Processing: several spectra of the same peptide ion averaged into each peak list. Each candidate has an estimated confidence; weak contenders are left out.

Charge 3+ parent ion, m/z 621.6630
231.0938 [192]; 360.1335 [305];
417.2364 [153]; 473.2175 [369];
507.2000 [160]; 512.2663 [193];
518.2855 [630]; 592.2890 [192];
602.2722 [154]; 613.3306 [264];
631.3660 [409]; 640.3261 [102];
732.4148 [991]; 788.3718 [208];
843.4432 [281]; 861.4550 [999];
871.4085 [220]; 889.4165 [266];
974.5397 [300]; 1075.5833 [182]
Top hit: TEEIFPATLETITNVGK
Certainty: 99%
Not ruled out: none found
Formula: C83H135N19O29; Share of listed intensity explained: 93%; Order not shown by the fragments: T1-E2, F5-A7, N14-K17
Annotation:
- b2, 231.0938
- b3, 360.1335
- y4, 417.2364
- b4, 473.2175
- int PATLE, 512.2663
- y5, 518.2855
- b5-H2O, 602.2722
- y12-H2O++, 613.3306
- y6, 631.3660
- y7, 732.4148
- b7, 788.3718
- y8-H2O, 843.4432
- y8, 861.4550
- b8-H2O, 871.4085
- b8, 889.4165
- y9, 974.5397
- y10, 1075.5833

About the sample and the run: In terms of species, the sample is from Zea mays. Fragmentation method: CID.